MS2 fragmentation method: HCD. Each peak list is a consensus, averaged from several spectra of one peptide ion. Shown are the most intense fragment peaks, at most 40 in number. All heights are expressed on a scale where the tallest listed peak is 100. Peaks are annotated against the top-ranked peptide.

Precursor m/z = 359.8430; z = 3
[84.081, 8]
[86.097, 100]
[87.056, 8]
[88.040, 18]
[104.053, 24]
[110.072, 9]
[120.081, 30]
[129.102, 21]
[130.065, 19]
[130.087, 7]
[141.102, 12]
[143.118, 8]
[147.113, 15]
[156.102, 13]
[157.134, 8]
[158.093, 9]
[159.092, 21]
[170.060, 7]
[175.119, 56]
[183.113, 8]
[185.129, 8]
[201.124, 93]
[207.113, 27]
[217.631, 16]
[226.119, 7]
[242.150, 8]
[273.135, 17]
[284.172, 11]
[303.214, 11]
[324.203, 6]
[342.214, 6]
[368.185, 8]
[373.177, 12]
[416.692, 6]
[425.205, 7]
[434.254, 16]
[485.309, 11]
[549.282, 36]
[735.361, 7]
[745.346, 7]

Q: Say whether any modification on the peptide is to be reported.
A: No, none.

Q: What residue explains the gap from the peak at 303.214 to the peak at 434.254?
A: The peaks are 131.040 apart, matching methionine (M) with residue mass 131.040.

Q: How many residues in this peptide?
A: Its length is 8 residues.

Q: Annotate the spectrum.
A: {"y1+": 175.12, "y2+": 303.21, "y3+": 434.25, "y3++": 217.63, "y4+": 549.28, "y5+": 735.36, "y5++": 368.19, "y6++": 425.21, "y1-NH3+": 158.09, "y6-NH3++": 416.69, "a1+": 88.04, "a2+": 201.12, "Imm-K-NH3": 84.08, "Imm-L/I": 86.10, "Imm-N": 87.06, "Imm-M": 104.05, "Imm-W": 159.09}

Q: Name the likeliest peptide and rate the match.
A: DINWDMKR
Confidence in the match: 99%

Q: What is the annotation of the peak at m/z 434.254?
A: The annotation at m/z 434.254 is y3+, which stands for the last 3 residues (MKR), charge 1+.

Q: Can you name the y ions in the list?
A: y1, y2, y3, y4, y5 and y6.